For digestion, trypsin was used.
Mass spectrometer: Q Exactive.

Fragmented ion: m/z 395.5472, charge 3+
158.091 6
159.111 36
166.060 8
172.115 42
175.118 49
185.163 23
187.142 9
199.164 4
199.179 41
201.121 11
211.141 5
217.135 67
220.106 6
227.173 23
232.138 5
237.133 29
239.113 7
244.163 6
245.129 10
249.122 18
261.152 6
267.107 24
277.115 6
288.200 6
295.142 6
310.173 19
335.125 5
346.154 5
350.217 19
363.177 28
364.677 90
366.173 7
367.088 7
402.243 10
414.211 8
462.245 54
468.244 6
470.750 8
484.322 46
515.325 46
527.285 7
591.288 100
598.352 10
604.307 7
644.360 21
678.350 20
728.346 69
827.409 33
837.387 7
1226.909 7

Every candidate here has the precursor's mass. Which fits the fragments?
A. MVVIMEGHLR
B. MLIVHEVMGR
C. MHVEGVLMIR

Choice B (MLIVHEVMGR). Matched ions (b and y): 2 for A, 11 for B and 2 for C.

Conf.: 99%
Fragment ions: 158.09 (y1-NH3), 175.12 (y1), 199.18 (int(LI-CO)), 217.14 (a2), 227.17 (int(LI)), 232.14 (y2), 237.13 (int(VH)), 239.11 (int(HE-CO)), 245.13 (b2), 267.11 (int(HE)), 346.15 (y3-NH3), 350.22 (int(IVH)), 363.18 (y3), 364.68 (y6^2+), 366.17 (int(VHE)), 414.21 (y7^2+), 462.25 (y4), 468.24 (b8-H2O^2+), 470.75 (y8^2+), 527.29 (y9^2+), 591.29 (y5), 728.35 (y6), 827.41 (y7)